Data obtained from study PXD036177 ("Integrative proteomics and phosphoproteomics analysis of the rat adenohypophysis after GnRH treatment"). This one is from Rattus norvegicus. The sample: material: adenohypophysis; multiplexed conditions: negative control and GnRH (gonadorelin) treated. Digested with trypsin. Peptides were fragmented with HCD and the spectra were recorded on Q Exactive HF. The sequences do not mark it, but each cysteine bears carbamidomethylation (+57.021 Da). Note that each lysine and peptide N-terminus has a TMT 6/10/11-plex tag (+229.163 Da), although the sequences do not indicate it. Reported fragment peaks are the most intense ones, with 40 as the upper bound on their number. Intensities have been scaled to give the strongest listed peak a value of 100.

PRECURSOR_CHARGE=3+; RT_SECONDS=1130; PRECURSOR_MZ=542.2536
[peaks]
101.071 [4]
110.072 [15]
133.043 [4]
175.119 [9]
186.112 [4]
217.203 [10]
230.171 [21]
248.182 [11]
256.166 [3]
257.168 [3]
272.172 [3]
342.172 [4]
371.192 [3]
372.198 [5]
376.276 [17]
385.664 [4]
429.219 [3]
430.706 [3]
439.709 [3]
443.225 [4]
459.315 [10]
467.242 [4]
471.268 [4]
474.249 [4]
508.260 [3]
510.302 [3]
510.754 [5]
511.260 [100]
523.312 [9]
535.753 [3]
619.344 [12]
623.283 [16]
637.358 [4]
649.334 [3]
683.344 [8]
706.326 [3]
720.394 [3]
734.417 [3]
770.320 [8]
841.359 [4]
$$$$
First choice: YDDM[+15.9949]ATCM[+15.9949]K
Probability correct: 0.99
Not ruled out: -
Mods: oxidation on M4 and oxidation on M8
Elemental formula: C61[13C]8H111N13[15N]2O23S3
Explained intensity: 36%
Backbone bonds with an ion: 7 of 8
Neutral mass: 1623.739 Da
Order not fixed by the main ion series: Y1-D2
Fragment matches: 133.04 imm(C(cam)), 230.17 whole tag, 342.17 y3(2+), 376.28 y1, 459.32 y2-CH4SO, 508.26 b2, 523.31 y2, 619.34 y3-CH4SO, 623.28 b3, 683.34 y3, 706.33 b4-CH4SO, 720.39 y4-CH4SO, 770.32 b4, 841.36 b5